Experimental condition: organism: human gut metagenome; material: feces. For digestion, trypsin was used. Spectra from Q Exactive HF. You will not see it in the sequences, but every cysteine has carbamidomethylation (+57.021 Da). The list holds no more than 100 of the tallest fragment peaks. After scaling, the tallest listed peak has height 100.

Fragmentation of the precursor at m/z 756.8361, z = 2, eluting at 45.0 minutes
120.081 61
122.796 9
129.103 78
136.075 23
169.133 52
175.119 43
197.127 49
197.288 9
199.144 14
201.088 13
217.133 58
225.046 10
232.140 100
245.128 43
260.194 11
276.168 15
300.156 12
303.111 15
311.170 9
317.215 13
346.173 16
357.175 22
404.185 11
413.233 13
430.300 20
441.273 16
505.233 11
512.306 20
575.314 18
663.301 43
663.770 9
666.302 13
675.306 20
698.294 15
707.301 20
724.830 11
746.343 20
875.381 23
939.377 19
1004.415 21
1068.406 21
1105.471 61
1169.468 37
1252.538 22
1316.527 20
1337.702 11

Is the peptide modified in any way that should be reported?
Yes. On the peptide: oxidation on M7.

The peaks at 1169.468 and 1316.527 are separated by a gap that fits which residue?
For a gap of 147.059, the match is phenylalanine (F), with residue mass 147.068.

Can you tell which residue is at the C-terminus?
It is arginine (R).

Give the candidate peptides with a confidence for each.
VPFTEEM(ox)GTTGDGR
Conf.: 0.99

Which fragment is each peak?
imm F 120.08, a2 169.13, y1 175.12, b2 197.13, internal PF-CO 217.13, y2 232.14, internal PF 245.13, internal PFT 346.17, y4 404.19, y5 505.23, y7 663.30, y13-CH4SO++ 675.31, y13-H2O++ 698.29, y13++ 707.30, parent-CH4SO++ 724.83, y8-CH4SO 746.34, y9-CH4SO 875.38, y9 939.38, y10-CH4SO 1004.42, y10 1068.41, y11-CH4SO 1105.47, y11 1169.47, y12-CH4SO 1252.54, y12 1316.53

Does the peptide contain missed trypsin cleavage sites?
The peptide contains none.

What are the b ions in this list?
b2.